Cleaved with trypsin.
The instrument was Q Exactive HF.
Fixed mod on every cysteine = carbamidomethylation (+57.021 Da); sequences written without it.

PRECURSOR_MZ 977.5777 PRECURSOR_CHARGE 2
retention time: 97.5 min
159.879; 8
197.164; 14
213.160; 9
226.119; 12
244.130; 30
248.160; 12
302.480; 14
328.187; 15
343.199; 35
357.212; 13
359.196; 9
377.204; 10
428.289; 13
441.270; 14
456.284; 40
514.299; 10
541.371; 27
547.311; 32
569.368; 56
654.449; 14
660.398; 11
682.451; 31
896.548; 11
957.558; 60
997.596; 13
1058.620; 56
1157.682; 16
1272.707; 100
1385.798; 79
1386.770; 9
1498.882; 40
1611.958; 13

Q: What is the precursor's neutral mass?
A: The m/z less the proton mass (1.00728), all multiplied by 2, is 1953.141 Da.

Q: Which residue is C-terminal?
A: Lysine, symbol K.

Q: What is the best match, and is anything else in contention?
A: KDVLLIDVTPLSLGIETK
Match probability: 99%

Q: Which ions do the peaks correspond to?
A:
- 1272.707: y_12
- 1385.798: y_13
- 957.558: y_9
- 569.368: b_5
- 1058.620: y_10
- 1498.882: y_14
- 456.284: b_4
- 343.199: b_3
- 547.311: y_5
- 682.451: b_6
- 244.130: b_2
- 541.371: a_5
- 1157.682: y_11
- 328.187: internal DVL
- 441.270: internal DVLL
- 997.596: b_9
- 428.289: a_4
- 1611.958: y_15
- 248.160: y_2
- 226.119: b_2-H2O
- 660.398: y_6
- 896.548: b_8
- 377.204: y_3
- 213.160: internal VL
- 359.196: y_3-H2O